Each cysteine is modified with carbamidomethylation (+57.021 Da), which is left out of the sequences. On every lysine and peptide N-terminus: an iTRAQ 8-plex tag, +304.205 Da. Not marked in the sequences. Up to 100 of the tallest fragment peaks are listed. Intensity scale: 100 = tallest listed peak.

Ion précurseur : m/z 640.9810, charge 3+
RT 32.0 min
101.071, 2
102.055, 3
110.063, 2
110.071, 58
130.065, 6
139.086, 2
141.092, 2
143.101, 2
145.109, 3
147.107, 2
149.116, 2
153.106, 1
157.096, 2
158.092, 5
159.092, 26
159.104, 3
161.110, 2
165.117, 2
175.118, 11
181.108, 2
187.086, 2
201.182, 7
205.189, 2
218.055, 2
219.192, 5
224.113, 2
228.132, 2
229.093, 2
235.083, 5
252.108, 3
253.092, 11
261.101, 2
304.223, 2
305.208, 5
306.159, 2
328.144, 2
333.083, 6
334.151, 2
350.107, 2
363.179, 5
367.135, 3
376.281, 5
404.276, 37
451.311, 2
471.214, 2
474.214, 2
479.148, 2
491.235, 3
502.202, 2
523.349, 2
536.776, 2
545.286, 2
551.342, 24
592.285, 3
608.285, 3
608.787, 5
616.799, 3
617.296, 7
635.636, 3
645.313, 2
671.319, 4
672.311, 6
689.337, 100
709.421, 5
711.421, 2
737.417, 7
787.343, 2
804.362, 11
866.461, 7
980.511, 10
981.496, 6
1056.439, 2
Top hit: VFWENHDPTQGMR (confidence 99%)
Chemical formula: C78[13C]7H125N24[15N]O24S | Calculated monoisotopic mass: 1919.9255 Da | Precursor error: -2.3 ppm | Share of listed intensity explained: 78% | Backbone bonds with an ion: 12 of 12 | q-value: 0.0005 | Residues whose order the peaks leave open: none
Fragment ions: y1 175.12; y2 306.16; y3 363.18; y4 491.24; y5 592.29; y6 689.34; y7 804.36; y8^2 471.21; b1 404.28; b2 551.34; b3 737.42; b4 866.46; b5 980.51; b7^2 616.80; y1-NH3 158.09; y4-NH3 474.21; y6-H2O 671.32; y6-NH3 672.31; y7-NH3 787.34; b7-NH3^2 608.29; a1 376.28; a2 523.35; a3 709.42; internal NH-CO 224.11; internal NH 252.11; internal HD 253.09; internal FW 334.15; internal NHD 367.14; imm. Q 101.07; imm. E 102.06; imm. H 110.07; imm. W 159.09; intact tag 305.21

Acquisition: The digesting enzyme was trypsin. Spectra were acquired on Q Exactive.